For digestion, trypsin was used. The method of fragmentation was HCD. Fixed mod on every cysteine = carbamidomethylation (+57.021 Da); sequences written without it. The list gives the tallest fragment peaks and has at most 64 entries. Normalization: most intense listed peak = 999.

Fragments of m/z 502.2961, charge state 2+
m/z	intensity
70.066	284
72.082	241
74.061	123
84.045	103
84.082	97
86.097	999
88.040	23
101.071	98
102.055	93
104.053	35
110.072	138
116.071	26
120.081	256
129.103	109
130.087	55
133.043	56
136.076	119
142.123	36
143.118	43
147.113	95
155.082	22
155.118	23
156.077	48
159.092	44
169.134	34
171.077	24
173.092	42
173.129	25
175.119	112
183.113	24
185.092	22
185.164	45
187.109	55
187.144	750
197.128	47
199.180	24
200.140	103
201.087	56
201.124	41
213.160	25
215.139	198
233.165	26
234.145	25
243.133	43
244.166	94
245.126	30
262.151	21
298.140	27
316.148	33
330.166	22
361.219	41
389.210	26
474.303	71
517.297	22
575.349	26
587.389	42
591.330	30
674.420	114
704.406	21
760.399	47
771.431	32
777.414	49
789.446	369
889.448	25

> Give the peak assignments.
y1 +R = 175.119; y2 +S = 262.151; y3 +V = 361.219; y4 +I = 474.303; y5 +L = 587.389; y6 +S = 674.420; y7 +D = 789.446; b2 +TI = 215.139; b3 +D = 330.166; y2-NH3 = 245.126; y7-H2O = 771.431; b2-H2O = 197.128; a1 = 74.061; a2 = 187.144; internal SL-CO = 173.129; internal SL-H2O = 183.113; internal IV-CO = 185.164; internal VS = 187.109; internal SL = 201.124; internal IV = 213.160; internal IDS-H2O = 298.140; internal IDS = 316.148; immonium V = 72.082; immonium L/I = 86.097; immonium D = 88.040

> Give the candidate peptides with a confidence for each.
TIDSLIVSR
P(correct): 0.90

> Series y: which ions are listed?
y1, y2, y3, y4, y5, y6 and y7.

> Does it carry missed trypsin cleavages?
The peptide contains none.

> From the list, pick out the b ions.
b2 and b3.

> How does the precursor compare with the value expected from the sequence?
That is an error of +6.7 ppm, since the calculated m/z is 502.2928.